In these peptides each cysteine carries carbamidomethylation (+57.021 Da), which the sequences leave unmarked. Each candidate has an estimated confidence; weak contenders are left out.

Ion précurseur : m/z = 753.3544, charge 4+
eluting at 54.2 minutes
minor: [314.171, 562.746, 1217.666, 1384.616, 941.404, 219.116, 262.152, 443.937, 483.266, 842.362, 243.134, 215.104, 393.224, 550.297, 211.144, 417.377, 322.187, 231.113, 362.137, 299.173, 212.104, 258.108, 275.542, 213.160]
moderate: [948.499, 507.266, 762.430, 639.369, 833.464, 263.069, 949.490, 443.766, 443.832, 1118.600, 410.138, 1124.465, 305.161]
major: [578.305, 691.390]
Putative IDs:
1. VDVVHM(ox)DENSLEFDM(ox)VGIDAAIANAFR [almost certain]
Elemental formula: C129H200N34O45S2
Calculated mass: 3009.3848 Da
Error: +1.2 ppm
Share of listed intensity explained: 76%
Bonds covered: 15 of 26
Source protein: DNA-directed RNA polymerases I and III subunit RPAC1 (POLR1C, O15160)
Residues: 51-77
Taxon: Homo sapiens
Labelled peaks: 215.104 b2, 243.134 int. LE, 258.108 int. DAA, 263.069 int. M(ox)D, 299.173 int. IAN, 305.161 y2-NH3, 314.171 b3, 322.187 y2, 362.137 int. DM(ox)V, 393.224 y3, 410.138 int. FDM(ox), 507.266 y4, 550.297 b5, 562.746 b10-H2O++, 578.305 y5, 691.390 y6, 762.430 y7, 833.464 y8, 941.404 b8, 948.499 y9, 1118.600 y11, 1124.465 b10-H2O, 1217.666 y12, 1384.616 b12

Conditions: Species of origin: Homo sapiens. The sample was digested using trypsin. Instrument and fragmentation method: Q Exactive, HCD.